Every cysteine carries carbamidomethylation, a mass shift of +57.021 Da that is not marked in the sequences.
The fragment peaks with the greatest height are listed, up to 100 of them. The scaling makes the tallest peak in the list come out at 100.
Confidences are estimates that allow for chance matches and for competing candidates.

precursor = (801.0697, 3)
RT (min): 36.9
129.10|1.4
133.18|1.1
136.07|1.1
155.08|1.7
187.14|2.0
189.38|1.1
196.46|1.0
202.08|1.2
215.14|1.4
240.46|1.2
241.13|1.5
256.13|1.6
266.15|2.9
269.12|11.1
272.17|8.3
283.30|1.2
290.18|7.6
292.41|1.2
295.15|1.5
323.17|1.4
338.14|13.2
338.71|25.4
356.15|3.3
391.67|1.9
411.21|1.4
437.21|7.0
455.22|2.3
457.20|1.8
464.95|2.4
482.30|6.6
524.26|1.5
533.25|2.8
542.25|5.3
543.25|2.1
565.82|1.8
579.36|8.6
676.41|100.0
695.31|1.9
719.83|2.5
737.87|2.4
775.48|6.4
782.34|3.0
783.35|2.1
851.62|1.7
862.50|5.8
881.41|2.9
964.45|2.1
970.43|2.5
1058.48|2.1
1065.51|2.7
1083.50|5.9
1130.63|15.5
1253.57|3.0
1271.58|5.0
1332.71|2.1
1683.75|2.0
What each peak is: 272.17 -> y2; 482.30 -> y4; 579.36 -> y5; 290.18 -> y5^2+; 676.41 -> y6; 338.71 -> y6^2+; 775.48 -> y7; 862.50 -> y8; 1130.63 -> y11; 565.82 -> y11^2+; 1332.71 -> y13; 1271.58 -> b14; 695.31 -> b8-NH3; 1253.57 -> b14-H2O; 155.08 -> internal-PG; 202.08 -> internal-SN; 256.13 -> internal-TPG; 266.15 -> internal-PPA; 269.12 -> internal-PGN; 323.17 -> internal-PPAG; 356.15 -> internal-PGNS; 455.22 -> internal-PGNSV
Putative IDs: {"TSPPAGSNGNSVTTPGNSVPPPLPR": 0.90}
PTMs: none
Chemical formula: C102H165N31O36
Precursor error: -6.7 ppm
Matched intensity: 72%
Cleavages seen: 8 of 24
Organism: Homo sapiens
Measured neutral mass: 2400.187 Da
Order taken from the database: T1-V12, P15-N17, P22-L23, P24-R25

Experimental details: The sample originates from Homo sapiens. How were the ions fragmented? By HCD.